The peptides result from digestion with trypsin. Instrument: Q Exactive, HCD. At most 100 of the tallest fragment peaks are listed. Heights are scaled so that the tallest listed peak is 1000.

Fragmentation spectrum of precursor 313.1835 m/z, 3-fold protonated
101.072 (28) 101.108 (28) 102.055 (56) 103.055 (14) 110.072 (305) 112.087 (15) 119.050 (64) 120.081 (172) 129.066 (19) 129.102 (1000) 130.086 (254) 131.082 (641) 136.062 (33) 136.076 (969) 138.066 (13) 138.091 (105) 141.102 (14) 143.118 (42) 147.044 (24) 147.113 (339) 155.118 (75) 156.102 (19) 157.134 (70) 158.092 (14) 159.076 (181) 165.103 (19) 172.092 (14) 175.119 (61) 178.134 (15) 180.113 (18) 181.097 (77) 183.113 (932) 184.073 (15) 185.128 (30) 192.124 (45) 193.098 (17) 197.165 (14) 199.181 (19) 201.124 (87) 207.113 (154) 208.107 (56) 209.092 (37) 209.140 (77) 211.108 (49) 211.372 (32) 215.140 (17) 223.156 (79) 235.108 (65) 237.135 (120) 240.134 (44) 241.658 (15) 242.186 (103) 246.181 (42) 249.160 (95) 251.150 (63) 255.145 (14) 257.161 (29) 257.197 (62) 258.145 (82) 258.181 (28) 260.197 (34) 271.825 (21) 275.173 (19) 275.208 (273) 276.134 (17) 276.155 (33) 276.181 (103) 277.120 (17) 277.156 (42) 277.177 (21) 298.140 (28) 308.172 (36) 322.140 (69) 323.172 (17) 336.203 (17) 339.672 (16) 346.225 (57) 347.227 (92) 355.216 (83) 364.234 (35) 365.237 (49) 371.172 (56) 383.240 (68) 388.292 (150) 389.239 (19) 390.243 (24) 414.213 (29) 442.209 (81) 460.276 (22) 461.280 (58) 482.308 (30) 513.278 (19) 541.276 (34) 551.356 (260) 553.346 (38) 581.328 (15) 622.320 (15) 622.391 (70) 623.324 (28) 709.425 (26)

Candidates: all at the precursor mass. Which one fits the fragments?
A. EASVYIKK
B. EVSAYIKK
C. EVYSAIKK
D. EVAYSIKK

It is B, EVSAYIKK. For the b and y ions, the match counts are 5 for A, 8 for B, 5 for C and 5 for D.

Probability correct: 99%
Annotated peaks:
mz,ion
101.11,immonium K
102.06,a1
129.10,y1-H2O
130.09,y1-NH3
136.08,immonium Y
147.11,y1
201.12,a2
211.11,b2-H2O
240.13,int VSA-H2O
257.20,y2-H2O
258.15,int VSA
258.18,y2-NH3
275.21,y2
276.18,y4 2+
298.14,b3-H2O
322.14,int SAY
355.22,y6 2+
388.29,y3
551.36,y4
622.39,y5
709.43,y6